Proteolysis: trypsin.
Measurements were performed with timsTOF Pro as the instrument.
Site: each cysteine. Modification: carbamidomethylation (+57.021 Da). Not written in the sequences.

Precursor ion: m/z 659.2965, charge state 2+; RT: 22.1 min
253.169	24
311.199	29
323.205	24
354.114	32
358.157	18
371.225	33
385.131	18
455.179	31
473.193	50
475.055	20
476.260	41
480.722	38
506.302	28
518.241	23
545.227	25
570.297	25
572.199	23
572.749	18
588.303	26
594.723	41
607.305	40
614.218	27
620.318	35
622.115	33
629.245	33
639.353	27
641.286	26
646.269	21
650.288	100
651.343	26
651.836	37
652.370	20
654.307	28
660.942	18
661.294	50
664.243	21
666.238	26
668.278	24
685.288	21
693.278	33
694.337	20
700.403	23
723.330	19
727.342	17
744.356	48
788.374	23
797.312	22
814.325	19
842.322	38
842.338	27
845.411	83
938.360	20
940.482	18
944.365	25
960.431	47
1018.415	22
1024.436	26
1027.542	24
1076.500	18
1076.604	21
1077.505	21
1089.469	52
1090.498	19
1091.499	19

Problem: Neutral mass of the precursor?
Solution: In daltons, 1316.578, from (m/z − 1.00728) × 2.

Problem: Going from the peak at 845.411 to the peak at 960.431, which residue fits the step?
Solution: Taking the difference yields 115.020, in agreement with aspartate (D), residue mass 115.027.

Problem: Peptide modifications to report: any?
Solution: Yep: deamidation on N1.

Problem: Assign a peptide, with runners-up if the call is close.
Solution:
1) N[Deamidated]LEDTHMSLEK (98%)

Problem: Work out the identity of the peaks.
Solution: parent-H2O(2+) at 650.288; y7 at 845.411; y9 at 1089.469; b4 at 473.193; y6 at 744.356; y8 at 960.431; y4 at 476.260; y5 at 607.305; y8(2+) at 480.722; y3-H2O at 371.225; b6-H2O at 693.278; b4-H2O at 455.179; b7 at 842.338; b9-H2O at 1024.436; b3 at 358.157; y6-NH3 at 727.342

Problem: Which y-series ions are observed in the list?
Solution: y4, y5, y6, y7, y8 and y9.

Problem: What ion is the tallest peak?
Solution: The ion at m/z 650.288 is parent-H2O(2+), corresponding to the whole peptide after loss of water.